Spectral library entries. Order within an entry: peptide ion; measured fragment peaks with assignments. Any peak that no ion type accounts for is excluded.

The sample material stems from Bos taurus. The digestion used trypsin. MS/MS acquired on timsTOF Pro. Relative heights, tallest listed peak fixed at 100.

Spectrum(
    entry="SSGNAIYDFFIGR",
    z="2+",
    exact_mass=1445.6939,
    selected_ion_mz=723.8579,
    mz_array=np.array([346.1387,399.1607,400.1486,417.1756,492.2940,502.2603,513.2380,530.2547,636.8274,639.3665,671.3420,715.3428,754.3817,917.4443,1030.5286,1031.5339,1101.5734]),
    intensity_array=np.array([14,14,20,25,21,11,20,29,7,19,10,20,16,100,26,30,8]),
    ion=["b4","b5-H2O","b5-NH3","b5","y4","a6","b6-NH3","b6","y11^2+","y5","y12-H2O^2+","p-NH3^2+","y6","y7","y8","y8 isotope","y9"]
)
Match probability: 0.99

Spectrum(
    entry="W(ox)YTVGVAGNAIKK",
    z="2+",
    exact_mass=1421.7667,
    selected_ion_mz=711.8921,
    mz_array=np.array([338.1518,348.1358,366.1444,449.1822,467.1920,478.7993,529.3246,538.2684,548.2469,566.2568,605.2672,610.8528,630.3939,701.4312,702.8857,704.3425,722.3510,800.4984,857.5221,956.5847,1057.6327]),
    intensity_array=np.array([33,11,25,15,14,5,3,6,10,4,4,7,6,23,100,2,6,3,43,16,34]),
    ion=["a2","b2-H2O","b2","b3-H2O","b3","y10^2+","y11^2+","a4","b4-H2O","b4","b5-H2O","y12^2+","y6","y7","p-H2O^2+","b6-H2O","b6","y8","y9","y10","y11"]
)
Match probability: 0.90

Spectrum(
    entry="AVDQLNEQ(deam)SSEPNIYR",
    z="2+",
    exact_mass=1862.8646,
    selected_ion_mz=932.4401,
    mz_array=np.array([338.1825,414.1979,471.2183,509.2719,510.2581,527.2835,641.3198,662.3619,752.3550,753.3494,770.3740,789.8715,791.4063,847.3858,878.4365,882.3895,899.4123,923.4336,923.9271,965.4663,968.4293,986.4403,1073.4773,1094.5032,1184.4906,1202.5167,1223.5697,1337.5939,1450.6853]),
    intensity_array=np.array([19,15,5,2,2,21,7,100,3,8,16,3,11,8,20,3,16,14,31,23,5,3,6,14,2,24,3,17,2]),
    ion=["y2","b4","int(DQLN)","b5-H2O","b5-NH3","b5","b6","y5","b7-H2O","b7-NH3","b7","y13^2+","y6","y14^2+","y7","b8-NH3","b8","p-H2O^2+","p-NH3^2+","y8","b9-H2O","b9","b10","y9","b11-H2O","b11","y10","y11","y12"]
)
Match probability: 0.99